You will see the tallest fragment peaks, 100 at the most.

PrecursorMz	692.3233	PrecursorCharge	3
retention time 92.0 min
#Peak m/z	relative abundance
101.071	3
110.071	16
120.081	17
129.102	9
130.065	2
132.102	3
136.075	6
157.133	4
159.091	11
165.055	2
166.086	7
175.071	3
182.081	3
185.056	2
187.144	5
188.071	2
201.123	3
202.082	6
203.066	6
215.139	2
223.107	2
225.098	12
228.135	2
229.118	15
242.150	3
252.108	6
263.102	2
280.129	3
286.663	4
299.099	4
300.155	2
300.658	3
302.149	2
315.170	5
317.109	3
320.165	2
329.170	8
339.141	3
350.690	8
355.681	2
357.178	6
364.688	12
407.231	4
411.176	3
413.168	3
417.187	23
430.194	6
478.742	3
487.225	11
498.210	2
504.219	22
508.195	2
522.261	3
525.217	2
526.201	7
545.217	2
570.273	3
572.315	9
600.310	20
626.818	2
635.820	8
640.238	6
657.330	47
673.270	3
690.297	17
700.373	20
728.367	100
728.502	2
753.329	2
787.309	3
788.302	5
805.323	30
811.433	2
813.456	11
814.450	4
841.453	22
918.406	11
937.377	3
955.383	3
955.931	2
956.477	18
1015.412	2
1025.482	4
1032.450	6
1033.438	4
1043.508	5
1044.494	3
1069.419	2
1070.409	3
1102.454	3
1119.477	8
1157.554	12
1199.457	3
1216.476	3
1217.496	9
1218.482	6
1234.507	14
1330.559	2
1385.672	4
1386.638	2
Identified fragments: 728.37 b8, 657.33 b7, 805.32 y6, 417.19 y3, 504.22 y4, 841.45 b9, 600.31 b6, 700.37 a8, 956.48 b10, 120.08 imm(F), 690.30 y5, 110.07 imm(H), 229.12 internal-ID, 1234.51 y10, 364.69 b8++, 1157.55 b12, 225.10 internal-SH, 487.23 b5, 918.41 y7, 813.46 a9, 159.09 imm(W), 572.32 a6, 329.17 b7++, 1119.48 y9, 635.82 b13++, 166.09 y1, 526.20 internal-DWSH, 430.19 internal-IDSN, 252.11 internal-HN, 1032.45 y8, 203.07 internal-DS, 202.08 internal-SN, 357.18 internal-GAID, 788.30 y6-NH3, 1043.51 b11, 1385.67 b14, 299.10 internal-DSN-H2O, 280.13 y2, 317.11 internal-DSN, 339.14 internal-SHN, 242.15 internal-IGA, 175.07 internal-DS-CO, 522.26 b11++, 673.27 y5-NH3, 411.18 internal-WSH, 1102.45 y9-NH3, 201.12 internal-ID-CO, 570.27 b12-H2O++, 478.74 b10++, 300.66 b6++, 787.31 y6-H2O, 300.16 internal-AID, 355.68 b8-H2O++, 228.14 internal-NL, 1330.56 y11-NH3, 626.82 b13-H2O++, 263.10 y2-NH3, 525.22 internal-WSHN, 320.17 b7-H2O++, 185.06 internal-DS-H2O
Possible identities:
* REGSGIGAIDSNLDWSHNF | confident, 99%
Monoisotopic mass: 2073.9504 Da
Share of listed intensity explained: 81%
Cleavages seen: 14 of 18
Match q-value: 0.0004
Species: Homo sapiens
Observed mass: 2073.948 Da

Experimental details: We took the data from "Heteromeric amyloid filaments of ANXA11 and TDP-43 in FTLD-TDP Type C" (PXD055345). Derived from Homo sapiens. Conditions of this sample: material: prefrontal cortex, sarkosyl-insoluble filament extract; clinical group: FTLD-TDP type C; extract: sarkosyl-insoluble, chymotrypsin digest; fraction: 5. The digest was prepared with chymotrypsin. These are HCD spectra acquired on Q Exactive Plus.